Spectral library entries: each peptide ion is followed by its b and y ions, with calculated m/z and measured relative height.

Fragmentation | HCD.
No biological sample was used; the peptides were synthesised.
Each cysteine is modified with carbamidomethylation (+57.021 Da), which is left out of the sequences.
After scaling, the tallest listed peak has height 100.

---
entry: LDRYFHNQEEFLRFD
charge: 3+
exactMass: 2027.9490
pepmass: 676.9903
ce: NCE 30
mz: [134.045,229.118,281.113,385.219,416.709,437.214,473.730,537.759,548.283,550.298,599.280,602.281,666.802,667.810,695.351,697.367,740.336,741.344,796.878,826.409,832.410,946.453,948.463,955.452,958.440,1083.510,1197.553]
intensity: [2,5,10,10,64,21,100,62,6,29,7,50,29,26,47,53,12,6,3,65,61,13,3,67,6,30,23]
ann: ["y1","b2","y2","b3","b6 2+","y3","b7 2+","b8 2+","b4","y4","y9 2+","b9 2+","b10 2+","y10 2+","b5","y5","b11 2+","y11 2+","b12 2+","y6","b6","b7","b14 2+","y7","y14 2+","y8","y9"]

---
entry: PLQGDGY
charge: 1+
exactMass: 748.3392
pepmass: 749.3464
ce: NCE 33
mz: [182.081,211.144,239.103,339.203,354.130,396.224,411.151,511.251,539.210,568.273,652.294]
intensity: [18,69,26,100,8,25,9,54,42,7,14]
ann: ["y1","b2","y2","b3","y3","b4","y4","b5","y5","b6","y6"]

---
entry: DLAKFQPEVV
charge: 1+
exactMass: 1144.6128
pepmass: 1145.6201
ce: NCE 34
mz: [118.086,217.155,229.118,300.155,428.250,443.250,571.309,575.319,703.377,800.430,846.472,917.509,929.473,1028.541]
intensity: [3,5,59,44,27,50,10,100,94,8,18,8,10,15]
ann: ["y1","y2","b2","b3","b4","y4","y5","b5","b6","b7","y7","y8","b8","b9"]

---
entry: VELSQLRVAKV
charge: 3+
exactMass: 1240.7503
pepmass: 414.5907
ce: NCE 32
mz: [118.086,229.118,246.181,317.218,342.202,343.240,407.269,416.287,450.785,463.277,507.327,562.843,571.848,572.388,685.472,813.531,826.478,900.562,1013.647]
intensity: [16,68,36,8,2,2,10,5,49,1,42,18,14,23,38,38,6,100,2]
ann: ["y1","b2","y2","y3","b3","y6 2+","y7 2+","y4","y8 2+","b8 2+","y9 2+","b10 2+","y10 2+","y5","y6","y7","b7","y8","y9"]

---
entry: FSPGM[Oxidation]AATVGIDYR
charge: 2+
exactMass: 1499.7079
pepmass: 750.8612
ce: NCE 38
mz: [175.119,235.108,338.182,453.209,566.293,623.315,633.811,722.383,823.431,894.468,965.505,1112.541,1169.562,1266.615]
intensity: [12,2,100,6,2,25,2,17,34,29,27,1,4,1]
ann: ["y1","b2","y2","y3","y4","y5","y12 2+","y6","y7","y8","y9","y10","y11","y12"]

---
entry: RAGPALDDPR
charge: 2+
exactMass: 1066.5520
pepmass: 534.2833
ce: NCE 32
mz: [175.119,272.172,681.368,796.395]
intensity: [6,100,5,68]
ann: ["y1","y2","b7","b8"]

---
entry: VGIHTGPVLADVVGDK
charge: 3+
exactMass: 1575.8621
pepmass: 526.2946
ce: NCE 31
mz: [147.113,262.140,319.161,331.685,352.185,381.219,407.240,418.230,437.761,473.279,508.288,517.298,530.793,565.309,632.325,654.351,662.362,703.362,739.404,761.430,816.446,874.515,915.515,945.552,1060.579]
intensity: [5,7,28,10,2,7,3,36,7,2,5,25,6,13,61,2,15,91,7,100,42,20,6,2,7]
ann: ["y1","y2","y3","b7 2+","y7 2+","b8 2+","b4","y4","b9 2+","b10 2+","b5","y5","b11 2+","b6","y6","y13 2+","b7","y7","y15 2+","b8","y8","b9","y9","b10","b11"]

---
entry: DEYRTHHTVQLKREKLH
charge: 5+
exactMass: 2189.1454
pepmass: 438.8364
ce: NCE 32
mz: [156.077,245.077,269.161,308.531,341.703,384.240,401.678,405.751,417.923,462.293,463.609,470.207,509.295,520.731,526.322,575.856,626.380,682.399,694.910,802.348,810.494]
intensity: [100,8,9,2,3,2,1,13,5,19,26,6,7,8,17,10,19,2,3,10,2]
ann: ["y1","b2","y2","y7 3+","y5 2+","y9 3+","b6 2+","y6 2+","y10 3+","y7 2+","y11 3+","b7 2+","y12 3+","b8 2+","y8 2+","y9 2+","y10 2+","y5","y11 2+","b6","y6"]

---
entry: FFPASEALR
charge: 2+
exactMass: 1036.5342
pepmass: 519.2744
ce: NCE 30
mz: [175.119,288.203,295.144,359.240,372.206,445.740,488.283,575.315,646.352,743.405,890.473]
intensity: [4,1,9,4,100,4,3,30,23,92,1]
ann: ["y1","y2","b2","y3","y7 2+","y8 2+","y4","y5","y6","y7","y8"]